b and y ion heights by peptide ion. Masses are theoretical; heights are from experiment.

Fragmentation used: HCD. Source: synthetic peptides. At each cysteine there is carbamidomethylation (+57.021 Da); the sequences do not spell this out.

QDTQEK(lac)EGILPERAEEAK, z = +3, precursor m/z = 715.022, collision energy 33
147.113, 27 <y1>
218.150, 38 <y2>
244.093, 19 <b2>
345.140, 10 <b3>
347.193, 6 <y3>
465.238, 43 <y8++>
521.780, 21 <y9++>
606.833, 32 <y11++>
671.354, 26 <y12++>
703.373, 10 <y6>
771.412, 39 <y13++>
835.933, 34 <y14++>
929.469, 100 <y8>
950.487, 14 <y16++>
988.422, 8 <b8>
1008.000, 7 <y17++>
1042.553, 30 <y9>
1155.637, 4 <y10>
1212.658, 22 <y11>
1341.701, 12 <y12>

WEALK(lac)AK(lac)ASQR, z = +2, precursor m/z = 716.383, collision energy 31
175.119, 20 <y1>
303.178, 6 <y2>
316.129, 64 <b2>
350.687, 2 <b5++>
387.166, 61 <b3>
390.210, 25 <y3>
461.247, 35 <y4>
466.762, 16 <y7++>
500.250, 8 <b4>
523.304, 4 <y8++>
558.822, 1 <y9++>
623.344, 2 <y10++>
661.363, 45 <y5>
700.366, 8 <b5>
732.400, 100 <y6>
771.404, 6 <b6>
932.516, 76 <y7>
971.520, 2 <b7>
1042.557, 1 <b8>
1045.600, 42 <y8>
1116.637, 86 <y9>
1245.680, 20 <y10>

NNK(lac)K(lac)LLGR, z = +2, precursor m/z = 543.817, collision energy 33
175.119, 18 <y1>
229.093, 12 <b2>
232.140, 70 <y2>
315.166, 6 <b4++>
329.716, 1 <y5++>
345.224, 57 <y3>
429.209, 31 <b3>
429.774, 12 <y6++>
458.309, 73 <y4>
486.795, 4 <y7++>
629.325, 7 <b4>
658.425, 100 <y5>
742.409, 3 <b5>
855.493, 1 <b6>
858.541, 54 <y6>
972.584, 7 <y7>

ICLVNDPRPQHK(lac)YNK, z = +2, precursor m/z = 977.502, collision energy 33
261.156, 12 <y2>
424.219, 17 <y3>
620.333, 20 <y9++>
761.394, 8 <y5>
840.944, 7 <y13++>
986.505, 12 <y7>
1239.659, 100 <y9>

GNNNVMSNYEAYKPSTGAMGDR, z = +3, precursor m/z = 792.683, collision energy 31
172.072, 26 <b2>
175.119, 28 <y1>
286.115, 9 <b3>
347.167, 5 <y3>
400.158, 14 <b4>
446.203, 12 <y9++>
499.226, 25 <b5>
510.251, 10 <y10++>
606.266, 11 <y6>
627.301, 12 <y12++>
630.266, 5 <b6>
691.822, 2 <y13++>
707.314, 7 <y7>
773.354, 3 <y14++>
830.375, 5 <y15++>
873.891, 19 <y16++>
891.399, 100 <y9>
939.411, 20 <y17++>
988.946, 1 <y18++>
1015.441, 1 <b19++>
1019.494, 22 <y10>
1045.967, 2 <y19++>
1182.557, 11 <y11>
1253.594, 8 <y12>
1382.637, 4 <y13>
1659.743, 1 <y15>

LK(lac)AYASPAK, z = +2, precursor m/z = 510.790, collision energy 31
147.113, 27 <y1>
218.150, 5 <y2>
237.140, 4 <y5++>
310.176, 1 <b5++>
314.207, 37 <b2>
315.203, 56 <y3>
385.245, 15 <b3>
402.235, 16 <y4>
454.248, 13 <y8++>
473.272, 17 <y5>
548.308, 6 <b4>
619.345, 3 <b5>
636.335, 29 <y6>
706.377, 1 <b6>
707.372, 100 <y7>
907.488, 22 <y8>

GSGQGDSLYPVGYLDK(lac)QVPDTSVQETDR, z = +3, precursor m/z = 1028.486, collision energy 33
145.061, 1 <b2>
175.119, 10 <y1>
330.141, 1 <b4>
391.194, 6 <y3>
502.189, 2 <b6>
520.236, 4 <y4>
574.265, 6 <y10++>
623.799, 1 <y11++>
648.295, 7 <y5>
702.305, 2 <b8>
747.363, 5 <y6>
834.395, 7 <y7>
865.369, 4 <b9>
935.443, 18 <y8>
1050.470, 8 <y9>
1061.490, 2 <b11>
1147.523, 100 <y10>
1246.591, 12 <y11>
1374.650, 3 <y12>
1689.793, 2 <y14>
1802.877, 2 <y15>

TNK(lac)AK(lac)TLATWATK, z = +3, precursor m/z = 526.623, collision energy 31
147.113, 14 <y1>
216.098, 11 <b2>
248.160, 30 <y2>
253.142, 1 <y4++>
303.666, 5 <y5++>
319.198, 23 <y3>
344.187, 10 <b5++>
394.711, 16 <b6++>
395.727, 1 <y7++>
416.214, 39 <b3>
451.253, 5 <b7++>
486.772, 1 <b8++>
487.251, 33 <b4>
505.277, 25 <y4>
537.295, 3 <b9++>
546.308, 2 <y9++>
581.827, 1 <y10++>
606.325, 52 <y5>
665.854, 2 <b11++>
677.362, 100 <y6>
687.367, 13 <b5>
738.906, 1 <y12++>
788.415, 15 <b6>
790.446, 29 <y7>
891.493, 13 <y8>
901.499, 1 <b7>
972.536, 1 <b8>
1162.647, 1 <y10>